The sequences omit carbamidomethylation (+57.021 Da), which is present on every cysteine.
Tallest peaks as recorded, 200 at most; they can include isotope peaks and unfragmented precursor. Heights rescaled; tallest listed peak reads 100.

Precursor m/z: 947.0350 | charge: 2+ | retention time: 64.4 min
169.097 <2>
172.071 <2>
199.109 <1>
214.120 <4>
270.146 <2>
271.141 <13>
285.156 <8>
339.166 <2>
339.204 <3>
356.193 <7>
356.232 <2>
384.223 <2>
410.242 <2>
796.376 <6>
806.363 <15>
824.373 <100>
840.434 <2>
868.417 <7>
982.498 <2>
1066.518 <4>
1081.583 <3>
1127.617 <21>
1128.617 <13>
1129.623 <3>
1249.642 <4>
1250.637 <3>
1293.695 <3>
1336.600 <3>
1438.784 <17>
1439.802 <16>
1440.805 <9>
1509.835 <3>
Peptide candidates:
1. VNGLAPTIPEDLYHLIK (fairly high)
Molecular formula: C88H141N21O25 | Calculated mass: 1892.0407 Da | Mass error: +7.8 ppm | Explained intensity: 35% | Backbone bonds with an ion: 5 of 16 | Species: Dictyostelium discoideum | Precursor neutral mass: 1892.055 Da
Fragment matches: 1127.617 y9; 1438.784 y12; 1509.835 y13; 214.120 b2; 271.141 b3; 384.223 b4; 356.232 a4; 270.146 int(APT); 285.156 int(NGL); 339.204 int(GLAP); 356.193 int(NGLA); 1128.617 y9 iso1; 1129.623 y9 iso2

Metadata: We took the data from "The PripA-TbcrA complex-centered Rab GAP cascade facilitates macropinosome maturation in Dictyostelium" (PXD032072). Sample: Dictyostelium discoideum. Enzymatic digestion was performed using trypsin. Mass spectrometer Q Exactive, fragmentation HCD.